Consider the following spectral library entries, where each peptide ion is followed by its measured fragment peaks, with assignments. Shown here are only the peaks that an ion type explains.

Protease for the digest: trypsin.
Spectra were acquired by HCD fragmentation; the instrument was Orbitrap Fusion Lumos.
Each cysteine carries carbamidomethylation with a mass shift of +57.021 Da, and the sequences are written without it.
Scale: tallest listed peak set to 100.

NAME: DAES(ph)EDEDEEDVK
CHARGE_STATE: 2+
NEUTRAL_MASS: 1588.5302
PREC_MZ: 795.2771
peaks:
[129.103, 7] = y1-H2O;[147.113, 12] = y1;[159.077, 8] = a2;[187.072, 16] = b2;[246.182, 10] = y2;[316.115, 13] = b3;[361.209, 8] = y3;[385.136, 5] = b4-H3PO4;
[490.251, 8] = y4;[514.178, 10] = b5-H3PO4;[619.297, 6] = y5;[653.253, 10] = y11-H3PO4^2+;[702.242, 12] = y11^2+;[727.184, 4] = b6;[734.321, 16] = y6;[746.284, 100] = p-H3PO4^2+;
[758.251, 5] = b7-H3PO4;[786.273, 12] = p-H2O^2+;[786.766, 8] = p-NH3^2+;[863.365, 11] = y7;[978.394, 32] = y8;[1107.434, 7] = y9;[1274.435, 19] = y10;[1305.506, 4] = y11-H3PO4;
[1344.366, 5] = b11;[1443.432, 10] = b12
Confidence: near certain